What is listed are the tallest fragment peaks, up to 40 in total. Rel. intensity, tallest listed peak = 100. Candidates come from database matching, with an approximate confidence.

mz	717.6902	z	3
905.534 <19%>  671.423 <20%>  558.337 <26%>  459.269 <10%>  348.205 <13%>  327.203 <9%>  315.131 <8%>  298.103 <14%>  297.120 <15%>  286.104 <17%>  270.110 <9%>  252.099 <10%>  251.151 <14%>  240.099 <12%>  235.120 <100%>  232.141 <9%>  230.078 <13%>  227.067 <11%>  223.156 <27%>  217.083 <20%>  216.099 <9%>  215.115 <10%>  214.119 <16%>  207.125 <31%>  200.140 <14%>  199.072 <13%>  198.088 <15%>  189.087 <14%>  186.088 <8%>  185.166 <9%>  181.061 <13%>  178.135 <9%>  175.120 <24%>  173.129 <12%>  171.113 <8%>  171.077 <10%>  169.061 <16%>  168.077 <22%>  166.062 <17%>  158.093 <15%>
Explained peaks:
y1 +R: 175.120
y2 +G: 232.141
y4 +NI: 459.269
y5 +V: 558.337
y6 +I: 671.423
y8 +PH: 905.534
b2 +QG: 186.088
b3 +E: 315.131
y2-NH3: 215.115
b2-H2O: 168.077
b2-NH3: 169.061
b3-H2O: 297.120
b3-NH3: 298.103
a2: 158.093
IVN internal: 327.203
PHI internal: 348.205
Peptide: QGEQDNTVSESAPHIVNIGR [0.90]
Precursor error: +6.3 ppm
Cleavages seen: 8 of 19
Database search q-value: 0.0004
Protein: F-actin-capping protein subunit beta (MGAL_10B051770, A0A8B6EAL5)
Order not shown by the fragments: Q1-G2, Q4-A12, P13-H14, N17-I18

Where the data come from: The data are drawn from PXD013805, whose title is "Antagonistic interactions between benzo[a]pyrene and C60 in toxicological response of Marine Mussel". Organism(s): Mytilus galloprovincialis. Marine mussels were exposed for 3 days to benzo[a]pyrene, fullerene (nC60) or mixtures of benzo[a]pyrene with 1 mg/L nC60, against a DMSO vehicle control, to study the interaction of the two contaminants. Label-free shotgun proteomics of digestive gland tissue (3 pooled mussels per replicate) was used alongside DNA damage biomarkers and chemical uptake measurements. Proteins were cut into peptides with trypsin. Acquired on LTQ Orbitrap Velos.